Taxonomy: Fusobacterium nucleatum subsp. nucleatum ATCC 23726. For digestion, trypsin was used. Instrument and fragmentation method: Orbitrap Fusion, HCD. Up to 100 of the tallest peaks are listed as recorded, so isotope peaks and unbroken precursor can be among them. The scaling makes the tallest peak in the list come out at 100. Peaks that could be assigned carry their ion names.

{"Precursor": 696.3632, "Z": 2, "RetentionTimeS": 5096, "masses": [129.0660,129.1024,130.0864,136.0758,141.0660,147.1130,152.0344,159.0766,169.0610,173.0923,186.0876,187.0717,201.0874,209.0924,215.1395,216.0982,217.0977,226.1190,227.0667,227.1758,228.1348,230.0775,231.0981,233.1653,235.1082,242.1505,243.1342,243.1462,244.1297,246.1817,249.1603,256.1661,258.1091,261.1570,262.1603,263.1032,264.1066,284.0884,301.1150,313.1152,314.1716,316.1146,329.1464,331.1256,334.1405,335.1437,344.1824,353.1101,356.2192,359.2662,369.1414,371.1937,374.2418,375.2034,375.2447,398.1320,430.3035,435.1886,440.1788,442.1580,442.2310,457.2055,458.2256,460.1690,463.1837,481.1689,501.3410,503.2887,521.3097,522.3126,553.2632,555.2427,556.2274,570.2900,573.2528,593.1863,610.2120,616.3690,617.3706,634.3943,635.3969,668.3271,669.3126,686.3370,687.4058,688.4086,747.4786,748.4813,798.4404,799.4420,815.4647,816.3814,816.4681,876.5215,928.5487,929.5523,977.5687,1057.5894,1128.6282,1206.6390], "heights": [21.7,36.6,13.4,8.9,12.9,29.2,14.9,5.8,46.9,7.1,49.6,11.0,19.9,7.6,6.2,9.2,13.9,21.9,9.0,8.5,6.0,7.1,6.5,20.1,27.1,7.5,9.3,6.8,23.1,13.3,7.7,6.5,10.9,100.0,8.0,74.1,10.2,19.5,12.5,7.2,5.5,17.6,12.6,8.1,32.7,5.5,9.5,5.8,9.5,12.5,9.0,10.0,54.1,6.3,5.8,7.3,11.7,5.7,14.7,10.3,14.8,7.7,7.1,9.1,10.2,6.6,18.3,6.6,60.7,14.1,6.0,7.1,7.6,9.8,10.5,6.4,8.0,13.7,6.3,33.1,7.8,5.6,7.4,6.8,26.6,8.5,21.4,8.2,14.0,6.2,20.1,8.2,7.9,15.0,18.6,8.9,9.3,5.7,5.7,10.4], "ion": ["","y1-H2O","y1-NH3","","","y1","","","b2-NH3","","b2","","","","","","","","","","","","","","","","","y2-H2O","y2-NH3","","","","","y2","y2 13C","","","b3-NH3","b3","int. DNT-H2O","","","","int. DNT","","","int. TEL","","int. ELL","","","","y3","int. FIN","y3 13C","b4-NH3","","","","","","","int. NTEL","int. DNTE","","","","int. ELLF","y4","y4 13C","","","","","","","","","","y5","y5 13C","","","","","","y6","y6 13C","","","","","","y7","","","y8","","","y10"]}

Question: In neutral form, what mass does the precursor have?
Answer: Result 1390.712 Da; calc: (m/z − 1.00728) × 2.

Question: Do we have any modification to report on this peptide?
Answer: No, nothing to report.

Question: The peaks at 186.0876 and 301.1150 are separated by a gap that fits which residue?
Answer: gap=115.0274; residue=aspartate (D); residue mass=115.0269

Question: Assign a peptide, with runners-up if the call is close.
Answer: GQDNTELLFINK (99%)

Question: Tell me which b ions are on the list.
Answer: b2 and b3.

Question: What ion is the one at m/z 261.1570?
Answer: At m/z 261.1570 the ion is y2, which denotes the last 2 residues (NK), charge 1+.

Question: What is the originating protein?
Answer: Outer membrane autotransporter barrel domain protein (HMPREF0397_1639, D5REK4), residues 437 to 448.